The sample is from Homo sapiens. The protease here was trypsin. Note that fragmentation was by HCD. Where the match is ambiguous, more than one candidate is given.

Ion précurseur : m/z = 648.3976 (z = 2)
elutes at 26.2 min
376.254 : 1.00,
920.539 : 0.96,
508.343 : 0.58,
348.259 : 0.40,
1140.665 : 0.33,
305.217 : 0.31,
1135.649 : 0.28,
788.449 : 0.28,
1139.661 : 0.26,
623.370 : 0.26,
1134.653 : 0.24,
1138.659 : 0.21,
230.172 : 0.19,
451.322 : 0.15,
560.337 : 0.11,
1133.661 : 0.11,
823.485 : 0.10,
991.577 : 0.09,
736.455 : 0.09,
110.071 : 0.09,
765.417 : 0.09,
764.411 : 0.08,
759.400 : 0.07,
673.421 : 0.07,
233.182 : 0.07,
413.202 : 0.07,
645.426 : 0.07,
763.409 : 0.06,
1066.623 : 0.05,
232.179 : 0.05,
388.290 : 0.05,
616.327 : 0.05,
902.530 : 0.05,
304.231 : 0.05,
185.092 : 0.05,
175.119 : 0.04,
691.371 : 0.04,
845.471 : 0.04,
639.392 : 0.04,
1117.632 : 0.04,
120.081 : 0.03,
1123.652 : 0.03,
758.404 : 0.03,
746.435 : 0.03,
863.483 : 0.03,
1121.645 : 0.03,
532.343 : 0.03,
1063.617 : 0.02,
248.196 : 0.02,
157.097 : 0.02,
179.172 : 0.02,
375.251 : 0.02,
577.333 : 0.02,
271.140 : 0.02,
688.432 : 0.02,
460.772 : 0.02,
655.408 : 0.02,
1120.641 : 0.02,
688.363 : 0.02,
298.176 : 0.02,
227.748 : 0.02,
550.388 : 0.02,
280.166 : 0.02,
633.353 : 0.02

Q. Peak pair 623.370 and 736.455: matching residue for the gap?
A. Gap 113.085: leucine or isoleucine (L/I), residue mass 113.084.

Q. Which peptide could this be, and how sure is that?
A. [TMTpro]-APSIDGK[TMTpro] [99%]

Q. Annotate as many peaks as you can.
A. 451.322 = y1 | 508.343 = y2 | 623.370 = y3 | 736.455 = y4 | 823.485 = y5 | 920.539 = y6 | 460.772 = y6^2+ | 376.254 = b1 | 560.337 = b3 | 673.421 = b4 | 788.449 = b5 | 845.471 = b6 | 902.530 = y6-H2O | 655.408 = b4-H2O | 348.259 = a1 | 532.343 = a3 | 645.426 = a4 | 639.392 = parent-H2O^2+ | 157.097 = internal PS-CO | 185.092 = internal PS | 280.166 = internal PSI-H2O | 298.176 = internal PSI | 413.202 = internal PSID | 305.217 = cleaved tag

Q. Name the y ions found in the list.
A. y1, y2, y3, y4, y5 and y6.

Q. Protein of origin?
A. Bromodomain-containing protein 8 (BRD8, Q9H0E9), residues 385 to 391.